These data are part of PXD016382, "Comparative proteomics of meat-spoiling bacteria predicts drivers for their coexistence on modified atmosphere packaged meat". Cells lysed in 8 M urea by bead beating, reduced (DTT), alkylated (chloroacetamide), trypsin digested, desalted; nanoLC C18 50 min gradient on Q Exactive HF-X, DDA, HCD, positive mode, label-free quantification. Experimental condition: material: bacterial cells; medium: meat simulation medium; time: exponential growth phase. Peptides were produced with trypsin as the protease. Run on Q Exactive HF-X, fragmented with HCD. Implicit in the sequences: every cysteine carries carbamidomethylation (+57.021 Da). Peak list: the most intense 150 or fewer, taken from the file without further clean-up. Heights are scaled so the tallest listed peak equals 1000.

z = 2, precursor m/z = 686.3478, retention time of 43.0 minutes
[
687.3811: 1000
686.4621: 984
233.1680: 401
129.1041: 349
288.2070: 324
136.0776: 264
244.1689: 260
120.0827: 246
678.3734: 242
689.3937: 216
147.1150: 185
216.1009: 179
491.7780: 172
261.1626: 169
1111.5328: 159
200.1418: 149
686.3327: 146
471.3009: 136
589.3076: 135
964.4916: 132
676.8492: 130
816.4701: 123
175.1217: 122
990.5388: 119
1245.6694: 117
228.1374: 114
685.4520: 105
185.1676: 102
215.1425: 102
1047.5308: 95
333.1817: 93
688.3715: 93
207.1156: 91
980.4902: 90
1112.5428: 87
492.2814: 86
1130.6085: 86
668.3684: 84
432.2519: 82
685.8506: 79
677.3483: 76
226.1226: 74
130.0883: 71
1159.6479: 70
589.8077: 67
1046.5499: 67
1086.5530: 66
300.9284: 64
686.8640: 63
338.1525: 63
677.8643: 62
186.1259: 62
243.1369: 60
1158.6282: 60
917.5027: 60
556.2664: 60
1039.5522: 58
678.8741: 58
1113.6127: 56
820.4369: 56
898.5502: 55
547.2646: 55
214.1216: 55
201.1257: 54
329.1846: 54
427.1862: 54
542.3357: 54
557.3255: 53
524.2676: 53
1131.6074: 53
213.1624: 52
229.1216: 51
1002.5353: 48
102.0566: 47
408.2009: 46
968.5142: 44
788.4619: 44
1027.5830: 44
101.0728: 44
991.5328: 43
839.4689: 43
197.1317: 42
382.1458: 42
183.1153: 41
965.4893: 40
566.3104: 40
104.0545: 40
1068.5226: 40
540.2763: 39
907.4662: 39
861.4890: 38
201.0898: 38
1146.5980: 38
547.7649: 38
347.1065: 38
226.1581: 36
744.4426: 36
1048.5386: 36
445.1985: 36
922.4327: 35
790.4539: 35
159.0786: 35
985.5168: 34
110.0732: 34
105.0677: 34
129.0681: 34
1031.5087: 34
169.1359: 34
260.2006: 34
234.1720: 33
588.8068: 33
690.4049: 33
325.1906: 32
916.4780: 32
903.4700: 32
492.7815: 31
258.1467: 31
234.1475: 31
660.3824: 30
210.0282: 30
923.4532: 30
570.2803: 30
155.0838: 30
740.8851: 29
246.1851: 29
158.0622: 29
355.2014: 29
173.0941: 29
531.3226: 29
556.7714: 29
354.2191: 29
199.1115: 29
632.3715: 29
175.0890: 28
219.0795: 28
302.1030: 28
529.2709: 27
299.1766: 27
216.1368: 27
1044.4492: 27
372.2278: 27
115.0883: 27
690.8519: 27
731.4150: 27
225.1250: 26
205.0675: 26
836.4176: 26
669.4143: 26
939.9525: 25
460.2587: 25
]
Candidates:
1. FIM(ox)GSMGTVVGEK - almost certain, 99%
PTMs: oxidation on M3
Formula: C59H98N14O19S2
Theoretical neutral mass: 1370.6574 Da
Precursor mass error: +17.2 ppm
Bonds covered: 10 of 12
Matched peaks:
102.06 → imm E
104.05 → imm M
120.08 → imm F
129.10 → y1-H2O
130.09 → y1-NH3
147.12 → y1
233.17 → a2
234.17 → a2 13C
258.15 → y2-H2O
261.16 → b2
333.18 → y3
408.20 → b3
432.25 → y4
524.27 → y11-CH4SO^2
531.32 → y5
547.26 → y11-H2O^2
547.76 → y11-H2O^2 13C
556.27 → y11^2
556.77 → y11^2 13C
632.37 → y6
689.39 → y7
820.44 → y8
907.47 → y9
922.43 → b9-H2O
964.49 → y10
965.49 → y10 13C
1047.53 → y11-CH4SO
1048.54 → y11-CH4SO 13C
1111.53 → y11
1112.54 → y11 13C